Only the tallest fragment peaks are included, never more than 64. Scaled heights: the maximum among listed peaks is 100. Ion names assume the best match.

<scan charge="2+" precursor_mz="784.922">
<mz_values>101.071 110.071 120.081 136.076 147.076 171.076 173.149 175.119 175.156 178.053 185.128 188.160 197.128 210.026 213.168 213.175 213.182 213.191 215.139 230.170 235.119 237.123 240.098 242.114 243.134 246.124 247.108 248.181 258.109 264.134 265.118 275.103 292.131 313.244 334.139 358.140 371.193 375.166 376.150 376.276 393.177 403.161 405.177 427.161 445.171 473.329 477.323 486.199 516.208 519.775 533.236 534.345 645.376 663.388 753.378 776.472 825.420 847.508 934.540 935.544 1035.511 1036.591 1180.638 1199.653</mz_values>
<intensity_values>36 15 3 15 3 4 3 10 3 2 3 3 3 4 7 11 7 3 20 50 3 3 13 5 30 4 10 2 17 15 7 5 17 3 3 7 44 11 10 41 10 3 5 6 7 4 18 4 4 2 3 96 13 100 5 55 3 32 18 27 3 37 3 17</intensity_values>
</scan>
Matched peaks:
mz,ion
376.276,y1+
477.323,y2+
534.345,y3+
663.388,y4+
776.472,y5+
847.508,y6+
934.540,y7+
243.134,b2+
371.193,b3+
645.376,y4-H2O+
1180.638,y9-H2O+
215.139,a2+
185.128,internal AI
237.123,internal YT-CO
240.098,internal EQ-H2O
247.108,internal YT-H2O
258.109,internal EQ
264.134,internal QY-CO
265.118,internal YT
292.131,internal QY
375.166,internal QYT-H2O
393.177,internal QYT
101.071,Q immonium
136.076,Y immonium
230.170,tag ion
Assignment: LEQYTSAIEGTK(tmt) (secure)
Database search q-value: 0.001 | From protein: Caldesmon (CALD1, Q05682) | Protein's organism: Homo sapiens | Order not shown by the fragments: L1-E2, Y4-T5

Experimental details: Taxonomy: Homo sapiens. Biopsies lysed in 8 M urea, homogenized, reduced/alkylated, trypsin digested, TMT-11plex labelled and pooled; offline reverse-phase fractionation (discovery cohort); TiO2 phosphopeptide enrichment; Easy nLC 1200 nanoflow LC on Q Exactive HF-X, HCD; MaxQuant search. Recorded for this sample: material: esophageal biopsy; multiplexed: Barrett's esophagus, paired adjacent normal and non-Barrett's control biopsies. Peptides were generated by digestion with trypsin. Spectrometer: Q Exactive HF-X. Fragment m/z values are singly charged equivalents where a charge could be assigned, and as recorded otherwise.